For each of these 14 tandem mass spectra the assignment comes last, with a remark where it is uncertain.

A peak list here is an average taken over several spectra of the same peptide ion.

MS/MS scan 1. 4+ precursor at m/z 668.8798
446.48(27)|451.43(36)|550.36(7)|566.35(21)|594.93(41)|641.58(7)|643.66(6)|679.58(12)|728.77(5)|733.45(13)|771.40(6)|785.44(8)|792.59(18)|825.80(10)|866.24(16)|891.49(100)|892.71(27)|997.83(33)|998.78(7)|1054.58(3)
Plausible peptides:
1) [iTRAQ8plex]-NM[Oxidation]IIVPEMIGSIIGVYNGK[iTRAQ8plex] | 0.90
Molecular formula: C106[13C]14H202N28[15N]2O33S2 | Order not fixed by the main ion series: N1-M2, P6-I12, I13-V15, Y16-G18
Marked peaks: b5(2+) 446.48, y1 451.43, b2 566.35, b3 679.58, y4 785.44, b4 792.59, b5 or y14(2+) 891.49, y16(2+) 997.83, y7 1054.58

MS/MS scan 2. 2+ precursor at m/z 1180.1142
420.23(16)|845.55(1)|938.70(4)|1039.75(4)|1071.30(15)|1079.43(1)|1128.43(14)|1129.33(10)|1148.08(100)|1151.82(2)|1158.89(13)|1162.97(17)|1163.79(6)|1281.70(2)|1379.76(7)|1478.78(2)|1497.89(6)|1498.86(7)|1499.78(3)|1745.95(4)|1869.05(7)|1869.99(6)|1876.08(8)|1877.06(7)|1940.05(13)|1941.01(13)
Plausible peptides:
1) [iTRAQ8plex]-DAPM[Oxidation]FVVGVNEHEYK[iTRAQ8plex] | 0.60
Marked peaks: b1 420.23, b13 1745.95, y13 1869.05, y13 iso1 1869.99, y14 1940.05, y14 iso1 1941.01

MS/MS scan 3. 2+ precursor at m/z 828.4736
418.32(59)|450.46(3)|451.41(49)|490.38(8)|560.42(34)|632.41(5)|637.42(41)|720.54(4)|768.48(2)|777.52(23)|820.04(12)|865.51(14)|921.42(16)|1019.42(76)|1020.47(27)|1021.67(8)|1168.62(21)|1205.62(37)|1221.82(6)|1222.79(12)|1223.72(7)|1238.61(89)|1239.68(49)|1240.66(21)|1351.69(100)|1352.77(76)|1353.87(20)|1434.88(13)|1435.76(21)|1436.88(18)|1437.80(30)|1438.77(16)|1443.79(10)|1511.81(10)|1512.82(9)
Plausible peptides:
1) [iTRAQ8plex]-LAAAC[Carbamidomethyl]EVWK[iTRAQ8plex] | 0.99
Molecular formula: C61[13C]14H122N18[15N]2O19S | Source protein: Ribulose bisphosphate carboxylase large chain (rbcL, O03042) | Order not fixed by the main ion series: A4-C5, E6-V7
Marked peaks: b1 418.32, y1 451.41, b3 560.42, y2 637.42, y4 865.51, b7 1019.42, b7 iso1 1020.47, b8 1205.62, y8-17 1221.82, y8 1238.61, y8 iso1 1239.68

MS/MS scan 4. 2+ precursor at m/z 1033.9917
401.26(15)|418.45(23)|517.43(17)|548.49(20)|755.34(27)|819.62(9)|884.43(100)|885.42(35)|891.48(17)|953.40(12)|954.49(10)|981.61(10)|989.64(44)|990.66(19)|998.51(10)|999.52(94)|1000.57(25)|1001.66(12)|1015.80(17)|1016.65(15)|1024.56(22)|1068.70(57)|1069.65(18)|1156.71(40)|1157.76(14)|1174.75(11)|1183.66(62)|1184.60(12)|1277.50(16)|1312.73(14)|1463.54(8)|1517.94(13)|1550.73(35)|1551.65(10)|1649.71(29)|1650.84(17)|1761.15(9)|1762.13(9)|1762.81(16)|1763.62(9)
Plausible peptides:
1) [iTRAQ8plex]-LVSWYDN[Deamidated]EWGYSSR | 0.99
Molecular formula: C88[13C]7H131N22[15N]O29 | Order not fixed by the main ion series: Y5-D6, W9-R14
Marked peaks: b1 418.45, b2 517.43, y6 755.34, y7 884.43, y7 iso1 885.42, y8 999.52, y8 iso1 1000.57, b6 1068.70, b6 iso1 1069.65, b7 1183.66, b7 iso1 1184.60, y10 1277.50, b8 1312.73, y11 1463.54, y12 1550.73, y12 iso1 1551.65, y13 1649.71, y13 iso1 1650.84

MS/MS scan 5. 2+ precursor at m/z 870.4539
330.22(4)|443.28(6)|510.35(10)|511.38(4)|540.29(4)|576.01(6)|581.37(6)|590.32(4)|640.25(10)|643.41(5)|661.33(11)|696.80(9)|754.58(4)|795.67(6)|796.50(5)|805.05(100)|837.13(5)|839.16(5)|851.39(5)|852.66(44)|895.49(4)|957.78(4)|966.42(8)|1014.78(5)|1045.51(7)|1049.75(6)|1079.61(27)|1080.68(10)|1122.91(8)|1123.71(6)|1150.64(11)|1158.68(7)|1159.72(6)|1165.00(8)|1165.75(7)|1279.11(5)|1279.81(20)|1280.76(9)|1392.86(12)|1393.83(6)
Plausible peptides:
1) [iTRAQ8plex]-QAFDEAIAELDTL | 0.99
Molecular formula: C70[13C]7H122N17[15N]O27 | Order not fixed by the main ion series: Q1-E5, D11-L13
Marked peaks: y3-18 330.22, y4-18 443.28, y5 590.32, y6-18 643.41, y6 661.33, b5 895.49, b6 966.42, b7 1079.61, b7 iso1 1080.68, b8 1150.64, b9 1279.81, b9 iso1 1280.76, b10 1392.86, b10 iso1 1393.83

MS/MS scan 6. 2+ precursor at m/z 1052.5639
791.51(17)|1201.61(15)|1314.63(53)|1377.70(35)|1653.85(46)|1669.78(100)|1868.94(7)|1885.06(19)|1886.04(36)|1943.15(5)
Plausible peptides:
1) [iTRAQ8plex]-IEQDIEC[Carbamidomethyl]GGAYIK[iTRAQ8plex] | 0.90
Molecular formula: C78[13C]14H150N22[15N]2O29S | Source protein: Calreticulin-3 (CRT3, O04153) | Order not fixed by the main ion series: I1-D4, E6-A10, Y11-I12
Marked peaks: y8 1201.61, y9 1314.63, b10 1377.70, b12 1653.85, y12-17 1669.78

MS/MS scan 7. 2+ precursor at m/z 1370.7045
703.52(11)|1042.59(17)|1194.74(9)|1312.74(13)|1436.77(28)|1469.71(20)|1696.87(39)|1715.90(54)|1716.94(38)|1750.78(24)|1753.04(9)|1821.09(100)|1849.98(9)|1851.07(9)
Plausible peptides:
1) [iTRAQ8plex]-LGSEVTVVEFAGDIVPSM[Oxidation]DGEIR | 0.60
Marked peaks: b11 1436.77, y16 1750.78, b15 1821.09, y17 1849.98, y17 iso1 1851.07

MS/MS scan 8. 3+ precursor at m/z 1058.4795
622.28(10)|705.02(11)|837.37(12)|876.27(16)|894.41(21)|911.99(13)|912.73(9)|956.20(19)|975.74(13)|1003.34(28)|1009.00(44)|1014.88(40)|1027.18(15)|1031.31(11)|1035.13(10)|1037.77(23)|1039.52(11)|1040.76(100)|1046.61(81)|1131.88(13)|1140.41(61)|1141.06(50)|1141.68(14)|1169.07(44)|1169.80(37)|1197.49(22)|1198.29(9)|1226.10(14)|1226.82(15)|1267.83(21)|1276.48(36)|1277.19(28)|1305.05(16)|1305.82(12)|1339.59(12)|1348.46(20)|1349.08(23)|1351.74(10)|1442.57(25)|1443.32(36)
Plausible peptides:
1) [iTRAQ8plex]-EAENSDC[Carbamidomethyl]LQGFQVC[Carbamidomethyl]HSLGGGTGSGMGTL | 0.90
Molecular formula: C122[13C]7H205N38[15N]O48S3 | Source protein: Tubulin beta-4 chain (TUBB4, P24636) | Order not fixed by the main ion series: E1-Q9, G10-H15, S16-L17, G24-M25, G26-L28
Marked peaks: y7 622.28, y10 837.37, y11 894.41, y19(2+) 911.99, b15(2+) 1040.76, b17(2+) 1140.41, b18(2+) 1169.07, b19(2+) 1197.49, b20(2+) 1226.10, b21-18(2+) 1267.83, b21(2+) 1276.48, b22(2+) 1305.05, b23-18(2+) 1339.59, b23(2+) 1349.08, b9 1351.74, b25(2+) 1442.57

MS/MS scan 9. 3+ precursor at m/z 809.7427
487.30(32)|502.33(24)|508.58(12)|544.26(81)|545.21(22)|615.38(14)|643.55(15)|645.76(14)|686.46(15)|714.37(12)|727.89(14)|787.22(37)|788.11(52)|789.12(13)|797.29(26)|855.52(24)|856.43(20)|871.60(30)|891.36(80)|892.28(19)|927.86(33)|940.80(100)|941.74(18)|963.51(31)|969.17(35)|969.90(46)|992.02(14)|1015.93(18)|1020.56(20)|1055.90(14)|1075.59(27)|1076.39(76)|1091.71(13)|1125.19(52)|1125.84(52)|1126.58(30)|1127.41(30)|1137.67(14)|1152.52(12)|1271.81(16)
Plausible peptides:
1) [iTRAQ8plex]-NFLEVETPMMNMIAGGAAAR | 0.60
Marked peaks: y6 502.33, y13(2+) 645.76, y8 686.46, b12(2+) 871.60, b13(2+) 927.86, b14(2+) 963.51, b15(2+) 992.02, b16(2+) 1020.56, b17(2+) 1055.90, b18(2+) 1091.71, b19(2+) 1127.41, b7 1137.67

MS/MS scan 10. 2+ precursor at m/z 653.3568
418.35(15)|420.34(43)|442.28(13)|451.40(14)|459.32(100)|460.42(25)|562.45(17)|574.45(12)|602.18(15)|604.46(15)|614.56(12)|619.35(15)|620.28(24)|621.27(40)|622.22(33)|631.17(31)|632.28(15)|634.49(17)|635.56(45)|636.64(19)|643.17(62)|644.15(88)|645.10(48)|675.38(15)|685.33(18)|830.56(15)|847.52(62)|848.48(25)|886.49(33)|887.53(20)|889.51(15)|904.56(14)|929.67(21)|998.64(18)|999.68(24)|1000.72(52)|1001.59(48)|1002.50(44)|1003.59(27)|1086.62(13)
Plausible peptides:
1) [iTRAQ8plex]-DAALGN[Deamidated]GGLGR | 0.99
Molecular formula: C47[13C]7H92N17[15N]O19 | Source protein: Alpha-glucan phosphorylase 2, cytosolic (PHS2, Q9SD76) | Order not fixed by the main ion series: G8-R11
Marked peaks: b1 420.34, y5-17 442.28, y5 459.32, y5 iso1 460.42, b3 562.45, y6 574.45, y7 631.17, y7 iso1 632.28, precursor-18(2+) 644.15, b4 675.38, b6-17 830.56, b6 847.52, b6 iso1 848.48, y10 886.49, b7 904.56

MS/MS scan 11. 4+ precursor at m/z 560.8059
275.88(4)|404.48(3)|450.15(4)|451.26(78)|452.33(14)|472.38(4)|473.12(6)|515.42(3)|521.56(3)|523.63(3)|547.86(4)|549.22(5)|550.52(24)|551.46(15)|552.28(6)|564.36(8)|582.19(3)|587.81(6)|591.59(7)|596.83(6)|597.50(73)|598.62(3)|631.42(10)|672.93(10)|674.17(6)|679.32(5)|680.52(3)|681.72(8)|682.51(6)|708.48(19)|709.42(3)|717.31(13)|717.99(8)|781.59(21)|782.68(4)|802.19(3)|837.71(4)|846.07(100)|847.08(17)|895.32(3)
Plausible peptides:
1) [iTRAQ8plex]-IVGEEHYETAQQ[Deamidated]VK[iTRAQ8plex] | 0.80
2) [iTRAQ8plex]-IVGEEHYETAQ[Deamidated]QVK[iTRAQ8plex] | 0.05
Source protein: ATP synthase subunit beta, chloroplastic (atpB, P19366)
Marked peaks for the first candidate: y1 451.26, y1 iso1 452.33, y2 or y11-18(3+) 550.52, b8(2+) 631.42, b9-18(2+) 672.93, y3 679.32, b9(2+) 681.72, b10-18(2+) 708.48, b10(2+) 717.31, b11(2+) 781.59, b12(2+) 846.07, b13(2+) 895.32

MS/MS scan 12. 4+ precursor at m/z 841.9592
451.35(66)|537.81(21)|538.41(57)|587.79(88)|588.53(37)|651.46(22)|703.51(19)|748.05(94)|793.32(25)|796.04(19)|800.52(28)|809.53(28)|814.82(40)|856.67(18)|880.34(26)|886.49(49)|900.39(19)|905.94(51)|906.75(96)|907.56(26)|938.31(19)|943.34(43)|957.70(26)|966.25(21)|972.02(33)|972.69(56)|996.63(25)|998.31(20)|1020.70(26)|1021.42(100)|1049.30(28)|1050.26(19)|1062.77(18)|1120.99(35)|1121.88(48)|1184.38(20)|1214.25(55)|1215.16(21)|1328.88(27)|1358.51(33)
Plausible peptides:
1) [iTRAQ8plex]-NVYAHWVPEGQIITTNLWSAELSK[iTRAQ8plex] | 0.90
Molecular formula: C141[13C]14H238N38[15N]2O43 | Source protein: UDP-glucose 6-dehydrogenase 2 (UGD2, Q9LIA8) | Order not fixed by the main ion series: N1-V7, P8-Q11, T14-L17, S19-E21
Marked peaks: y1 451.35, y2 538.41, b7(2+) 587.79, y3 651.46, b11(2+) 793.32, b13(2+) 906.75, y6 938.31, b17(2+) 1120.99, b18(2+) 1214.25

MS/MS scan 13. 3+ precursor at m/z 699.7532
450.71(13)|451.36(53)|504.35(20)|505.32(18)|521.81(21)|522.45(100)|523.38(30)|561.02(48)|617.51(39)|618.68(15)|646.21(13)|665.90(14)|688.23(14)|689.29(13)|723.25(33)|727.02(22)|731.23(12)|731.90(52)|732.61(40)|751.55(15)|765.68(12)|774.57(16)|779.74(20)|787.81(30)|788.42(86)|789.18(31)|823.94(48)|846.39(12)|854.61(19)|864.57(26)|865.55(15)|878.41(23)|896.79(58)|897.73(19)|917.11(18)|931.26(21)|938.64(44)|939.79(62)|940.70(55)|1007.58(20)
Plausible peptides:
1) [iTRAQ8plex]-TVLIM[Oxidation]ELIN[Deamidated]NIAK[iTRAQ8plex] | 0.60
2) [iTRAQ8plex]-TVLIM[Oxidation]ELINN[Deamidated]IAK[iTRAQ8plex] | 0.35
Source protein: ATP synthase subunit beta, chloroplastic (atpB, P19366)
Marked peaks for the first candidate: y1 451.36, b6(2+) or y2-18 504.35, y2 522.45, y2 iso1 523.38, b7(2+) 561.02, b8(2+) or y3-18 617.51, b9-18(2+) 665.90, b10(2+) 731.90, b11-18(2+) 779.74, b11(2+) 788.42, b12(2+) 823.94, y5 864.57, y5 iso1 865.55, b6 1007.58

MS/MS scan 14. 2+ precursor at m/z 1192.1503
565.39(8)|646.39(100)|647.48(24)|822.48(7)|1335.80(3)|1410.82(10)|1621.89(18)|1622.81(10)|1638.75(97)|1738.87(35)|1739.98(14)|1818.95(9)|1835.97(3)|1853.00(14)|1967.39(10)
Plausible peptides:
1) [iTRAQ8plex]-LIDVPMSNC[Carbamidomethyl]INSGINK[iTRAQ8plex] | 0.90
Molecular formula: C88[13C]14H175N27[15N]2O31S2 | Source protein: Glucose-1-phosphate adenylyltransferase large subunit 1, chloroplastic (ADG2, P55229) | Order not fixed by the main ion series: L1-I2, P5-M6, S7-N11, S12-I14, N15-K16
Marked peaks: y2 565.39, b3 646.39, b3 iso1 647.48, y5 822.48, y10 1410.82, y12-17 1621.89, y12-17 iso1 1622.81, y12 1638.75, b14 1818.95, y14-17 1835.97, y14 1853.00

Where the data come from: This sample is of Arabidopsis thaliana origin. The technique used to fragment the peptides was CID. Low-resolution MS/MS; allow 0.5 m/z on fragment masses.